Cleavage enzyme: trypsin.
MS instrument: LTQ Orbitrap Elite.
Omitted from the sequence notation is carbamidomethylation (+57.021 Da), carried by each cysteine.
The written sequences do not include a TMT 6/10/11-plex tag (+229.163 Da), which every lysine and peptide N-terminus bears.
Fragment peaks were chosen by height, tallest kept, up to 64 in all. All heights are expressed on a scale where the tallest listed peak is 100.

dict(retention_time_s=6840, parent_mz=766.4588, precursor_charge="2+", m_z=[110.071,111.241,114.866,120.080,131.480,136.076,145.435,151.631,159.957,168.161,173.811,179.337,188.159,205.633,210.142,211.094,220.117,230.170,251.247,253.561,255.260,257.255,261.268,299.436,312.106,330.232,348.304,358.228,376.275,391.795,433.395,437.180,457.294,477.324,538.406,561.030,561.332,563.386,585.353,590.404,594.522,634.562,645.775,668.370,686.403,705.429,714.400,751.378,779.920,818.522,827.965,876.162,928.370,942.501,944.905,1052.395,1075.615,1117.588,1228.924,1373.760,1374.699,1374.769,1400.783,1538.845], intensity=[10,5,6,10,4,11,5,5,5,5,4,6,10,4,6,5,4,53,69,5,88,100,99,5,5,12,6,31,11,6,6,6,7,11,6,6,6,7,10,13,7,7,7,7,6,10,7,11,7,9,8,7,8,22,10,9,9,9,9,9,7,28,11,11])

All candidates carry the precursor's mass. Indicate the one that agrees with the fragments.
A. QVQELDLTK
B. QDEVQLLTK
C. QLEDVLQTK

Answer: A (QVQELDLTK).

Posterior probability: 0.99
Labelled peaks: 376.275: y1 | 477.324: y2 | 590.404: y3 | 705.429: y4 | 818.522: y5 | 1075.615: y7 | 358.228: b1 | 457.294: b2 | 585.353: b3 | 714.400: b4 | 942.501: b6 | 330.232: a1 | 686.403: a4 | 230.170: cleaved tag